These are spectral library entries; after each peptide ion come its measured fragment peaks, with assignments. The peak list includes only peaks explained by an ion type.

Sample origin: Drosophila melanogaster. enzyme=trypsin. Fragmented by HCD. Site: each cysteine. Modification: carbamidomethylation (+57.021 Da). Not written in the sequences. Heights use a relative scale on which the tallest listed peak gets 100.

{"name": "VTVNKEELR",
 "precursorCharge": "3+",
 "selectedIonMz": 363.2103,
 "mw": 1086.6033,
 "peaks": [[102.056,5,"Imm-E"],[158.093,5,"y1-NH3"],[173.129,100,"a2"],[175.120,32,"y1"],[183.113,7,"b2-H2O"],[201.124,28,"b2"],[214.119,6,"int. VN"],[243.146,6,"int. NK"],[288.204,27,"y2"],[337.696,4,"y5^2+"],[386.204,7,"y6-NH3^2+"],[394.719,14,"y6^2+"],[417.247,17,"y3"],[444.252,10,"y7^2+"],[494.777,13,"y8^2+"],[546.290,36,"y4"],[674.386,23,"y5"],[771.400,13,"y6-NH3"],[788.429,60,"y6"]]}
Est. probability: 99%